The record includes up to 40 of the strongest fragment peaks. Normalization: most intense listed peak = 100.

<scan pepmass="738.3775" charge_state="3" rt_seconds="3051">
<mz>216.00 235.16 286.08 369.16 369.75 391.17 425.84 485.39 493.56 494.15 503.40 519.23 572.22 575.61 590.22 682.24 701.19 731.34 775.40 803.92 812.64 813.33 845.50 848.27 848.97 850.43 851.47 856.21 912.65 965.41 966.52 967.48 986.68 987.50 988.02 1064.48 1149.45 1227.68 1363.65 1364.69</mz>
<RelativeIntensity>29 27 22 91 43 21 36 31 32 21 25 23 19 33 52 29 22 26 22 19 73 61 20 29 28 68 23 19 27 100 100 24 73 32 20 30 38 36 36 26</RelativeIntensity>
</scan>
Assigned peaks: 965.41: y8 | 369.16: y6(2+) | 812.64: y14(2+) | 986.68: b10 | 850.43: y7 | 590.22: b6 | 1149.45: b11 | 1227.68: y10 | 425.84: y7(2+) | 1363.65: b13 | 575.61: b11(2+) | 987.50: b10 M+1 | 493.56: b10(2+) | 1064.48: y9 | 848.27: y15(2+) | 682.24: b13(2+) | 1364.69: b13 M+1 | 503.40: y4 | 851.47: y7 M+1 | 519.23: b5 | 286.08: b3-H2O | 391.17: b4 | 803.92: y14-NH3(2+) or y14-H2O(2+) | 856.21: b16(2+) | 572.22: b6-H2O
Interpretation: STDSKAPALDYVDIPHSQIR
P(correct): 0.90
Next best: n/a
Mods: none; Theoretical neutral mass: 2212.1124 Da; Error: -0.8 ppm; Share of listed intensity explained: 66%; Cleavages seen: 9 of 19; Precursor neutral mass: 2212.111 Da; Order not shown by the fragments: S1-S4, P7-D10, P15-H16, S17-R20

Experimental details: Sample source (organism): Arabidopsis thaliana. The sample: genotype: DCS6 overexpression (YFP tag); treatment: immunoprecipitation bait DCS6 (YFP tag). The proteins were cleaved with trypsin. The fragmentation method was HCD, and the measurements were made on Orbitrap Fusion. Fragment tolerance: 0.5 m/z.